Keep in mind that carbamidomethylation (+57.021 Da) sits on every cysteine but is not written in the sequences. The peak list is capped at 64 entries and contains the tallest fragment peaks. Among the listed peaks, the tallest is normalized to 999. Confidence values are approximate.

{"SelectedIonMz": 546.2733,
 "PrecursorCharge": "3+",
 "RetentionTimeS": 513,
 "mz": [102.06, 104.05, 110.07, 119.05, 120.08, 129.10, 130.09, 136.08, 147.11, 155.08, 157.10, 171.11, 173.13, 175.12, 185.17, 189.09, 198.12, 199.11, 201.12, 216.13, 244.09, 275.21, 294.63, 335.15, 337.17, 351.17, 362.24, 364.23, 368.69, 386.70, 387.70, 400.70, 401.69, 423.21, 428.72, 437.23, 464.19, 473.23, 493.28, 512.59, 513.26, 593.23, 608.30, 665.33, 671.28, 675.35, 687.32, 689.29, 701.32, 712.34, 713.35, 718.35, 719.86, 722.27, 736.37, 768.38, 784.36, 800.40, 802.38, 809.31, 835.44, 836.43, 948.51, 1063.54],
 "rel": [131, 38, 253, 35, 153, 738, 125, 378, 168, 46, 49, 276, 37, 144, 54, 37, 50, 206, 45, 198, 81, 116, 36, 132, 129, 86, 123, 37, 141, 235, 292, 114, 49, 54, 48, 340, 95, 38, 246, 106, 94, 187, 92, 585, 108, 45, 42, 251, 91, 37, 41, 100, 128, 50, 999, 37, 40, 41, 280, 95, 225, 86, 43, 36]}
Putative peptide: TPSCKDIVAGDMSKK (almost certain)
Molecular formula: C67H117N19O24S2
Monoisotopic mass: 1635.7960 Da
Share of listed intensity explained: 60%
Residues the ladder does not order: S3-K5
Labelled peaks: 147.11 -> y_1, 275.21 -> y_2, 362.24 -> y_3, 493.28 -> y_4, 608.30 -> y_5, 665.33 -> y_6, 736.37 -> y_7, 368.69 -> y_7(2+), 835.44 -> y_8, 948.51 -> y_9, 1063.54 -> y_10, 719.86 -> y_13(2+), 768.38 -> y_14(2+), 512.59 -> y_14(3+), 199.11 -> b_2, 689.29 -> b_6, 802.38 -> b_7, 401.69 -> b_7(2+), 129.10 -> y_1-H2O, 130.09 -> y_1-NH3, 718.35 -> y_7-H2O, 671.28 -> b_6-H2O, 784.36 -> b_7-H2O, 171.11 -> a_2, 198.12 -> internal SK-H2O, 216.13 -> internal SK, 244.09 -> internal AGD, 701.32 -> internal PSCKDI, 104.05 -> imm M

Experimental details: Derived from Homo sapiens. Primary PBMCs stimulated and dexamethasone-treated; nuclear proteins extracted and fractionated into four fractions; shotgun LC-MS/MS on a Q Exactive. Experimental condition: material: peripheral blood mononuclear cells; treatment: inflammatory stimulation plus dexamethasone; extract: nuclear proteins; method: Q Exactive LC-MS/MS. The digestion used trypsin. Note that fragmentation was by HCD.